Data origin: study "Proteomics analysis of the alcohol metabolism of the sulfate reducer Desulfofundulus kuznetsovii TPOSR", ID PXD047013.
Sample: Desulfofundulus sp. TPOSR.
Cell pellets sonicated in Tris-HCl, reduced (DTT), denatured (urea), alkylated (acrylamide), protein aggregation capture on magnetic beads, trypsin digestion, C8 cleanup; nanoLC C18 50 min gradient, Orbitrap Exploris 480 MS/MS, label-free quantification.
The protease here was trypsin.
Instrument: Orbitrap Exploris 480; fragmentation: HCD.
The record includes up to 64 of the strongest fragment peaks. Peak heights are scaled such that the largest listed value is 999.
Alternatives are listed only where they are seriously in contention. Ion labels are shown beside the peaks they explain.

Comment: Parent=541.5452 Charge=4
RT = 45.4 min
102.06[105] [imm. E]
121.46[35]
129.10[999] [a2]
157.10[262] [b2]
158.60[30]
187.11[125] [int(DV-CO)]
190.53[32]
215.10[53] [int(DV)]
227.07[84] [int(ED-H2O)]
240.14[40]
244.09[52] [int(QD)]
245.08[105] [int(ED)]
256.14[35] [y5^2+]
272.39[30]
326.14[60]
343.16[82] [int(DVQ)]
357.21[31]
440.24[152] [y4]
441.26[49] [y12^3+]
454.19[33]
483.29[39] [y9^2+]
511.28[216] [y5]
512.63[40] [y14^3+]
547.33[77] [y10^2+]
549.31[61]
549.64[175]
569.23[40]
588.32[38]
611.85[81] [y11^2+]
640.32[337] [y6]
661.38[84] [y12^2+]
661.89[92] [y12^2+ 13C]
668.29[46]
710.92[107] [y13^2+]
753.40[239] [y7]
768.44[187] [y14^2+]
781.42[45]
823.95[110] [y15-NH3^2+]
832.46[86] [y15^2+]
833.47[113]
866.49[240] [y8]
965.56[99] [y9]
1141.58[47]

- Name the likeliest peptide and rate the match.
  #1 GVEDVQDVVEKVLIEAGHAR - 0.99

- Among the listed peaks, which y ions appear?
  y4, y5, y6, y7, y8, y9, y10, y11, y12, y13, y14 and y15.